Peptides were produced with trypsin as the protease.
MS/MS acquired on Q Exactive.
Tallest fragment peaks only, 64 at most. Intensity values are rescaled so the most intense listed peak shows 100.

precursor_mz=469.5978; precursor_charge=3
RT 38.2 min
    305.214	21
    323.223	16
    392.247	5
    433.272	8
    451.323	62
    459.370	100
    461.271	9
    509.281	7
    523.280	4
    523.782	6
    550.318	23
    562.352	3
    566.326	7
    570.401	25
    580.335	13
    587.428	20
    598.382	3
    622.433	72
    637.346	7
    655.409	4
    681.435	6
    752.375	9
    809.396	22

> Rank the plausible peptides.
(+304.21)-QMMGGFK(+304.21) (0.95)

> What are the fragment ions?
m/z 451.32: y1
m/z 598.38: y2
m/z 655.41: y3
m/z 433.27: b1
m/z 752.38: b4
m/z 809.40: b5
m/z 305.21: tag ion

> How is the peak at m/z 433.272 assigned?
The peak at m/z 433.272 belongs to b1, i.e. the first residue (Q), charge 1+.

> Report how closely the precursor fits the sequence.
The error is +0.6 ppm relative to the theoretical m/z of 469.5975.

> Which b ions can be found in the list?
b1, b4 and b5.

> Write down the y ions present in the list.
y1, y2 and y3.